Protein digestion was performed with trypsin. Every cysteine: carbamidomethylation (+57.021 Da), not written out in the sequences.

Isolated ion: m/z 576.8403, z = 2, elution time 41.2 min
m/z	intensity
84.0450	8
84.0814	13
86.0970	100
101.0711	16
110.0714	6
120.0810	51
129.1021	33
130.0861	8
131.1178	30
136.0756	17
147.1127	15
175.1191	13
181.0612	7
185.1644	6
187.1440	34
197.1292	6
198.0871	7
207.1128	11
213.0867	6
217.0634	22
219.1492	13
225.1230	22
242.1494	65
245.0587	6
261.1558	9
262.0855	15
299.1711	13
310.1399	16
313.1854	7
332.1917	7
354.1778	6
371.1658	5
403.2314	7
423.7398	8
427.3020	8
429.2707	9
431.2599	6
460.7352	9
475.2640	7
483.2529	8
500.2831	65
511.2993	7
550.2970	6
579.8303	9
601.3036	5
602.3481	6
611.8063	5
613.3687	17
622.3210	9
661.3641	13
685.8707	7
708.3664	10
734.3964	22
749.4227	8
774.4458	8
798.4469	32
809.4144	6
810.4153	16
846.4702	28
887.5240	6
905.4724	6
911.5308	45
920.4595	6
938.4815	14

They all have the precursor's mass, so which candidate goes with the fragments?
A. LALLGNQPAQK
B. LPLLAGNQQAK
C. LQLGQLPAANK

LQLGQLPAANK, choice C.

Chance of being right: 99%
Ion assignments: 86.0970 -> imm. L/I, 500.2831 -> y5, 242.1494 -> b2, 911.5308 -> y9, 129.1021 -> y1-H2O, 798.4469 -> y8, 225.1230 -> b2-NH3, 613.3687 -> y6, 101.0711 -> imm. Q, 147.1127 -> y1, 299.1711 -> int. QLG, 84.0814 -> imm. K-NH3, 261.1558 -> y2, 130.0861 -> y1-NH3, 84.0450 -> imm. Q-NH3, 483.2529 -> y5-NH3, 403.2314 -> y4, 332.1917 -> y3, 354.1778 -> int. PAAN